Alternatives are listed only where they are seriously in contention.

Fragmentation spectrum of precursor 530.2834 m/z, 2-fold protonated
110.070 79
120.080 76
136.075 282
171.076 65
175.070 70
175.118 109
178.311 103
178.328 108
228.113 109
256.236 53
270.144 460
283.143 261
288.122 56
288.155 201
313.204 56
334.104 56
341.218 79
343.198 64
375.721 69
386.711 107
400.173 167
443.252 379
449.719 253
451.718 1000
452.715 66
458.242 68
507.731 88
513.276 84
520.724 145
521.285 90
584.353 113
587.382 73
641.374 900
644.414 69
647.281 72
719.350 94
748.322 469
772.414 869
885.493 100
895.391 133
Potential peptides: {"SSIMGSRPPK": "99%"}
Mods: none | Formula: C44H78N14O14S | Precursor error: -1.9 ppm | Bonds covered: 5 of 9 | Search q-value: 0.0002 | Measured neutral mass: 1058.552 Da | Termini: one end was not made by the enzyme | Residues the ladder does not order: S6-R7, P8-K10
Ions assigned:
175.070,b2
270.144,b3-18
288.155,b3
341.218,y3
386.711,y7^2
443.252,y8^2
521.285,precursor-18^2
584.353,y5
641.374,y6
719.350,b7
772.414,y7
885.493,y8

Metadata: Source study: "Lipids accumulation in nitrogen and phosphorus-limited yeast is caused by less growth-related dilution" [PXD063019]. Species listed for the study: Yarrowia lipolytica and Rhodotorula toruloides. Sample conditions: strain: IFO0880; material: cells; method: label-free data-dependent acquisition, Orbitrap Fusion Lumos. The sample was digested using trypsin. These are HCD spectra.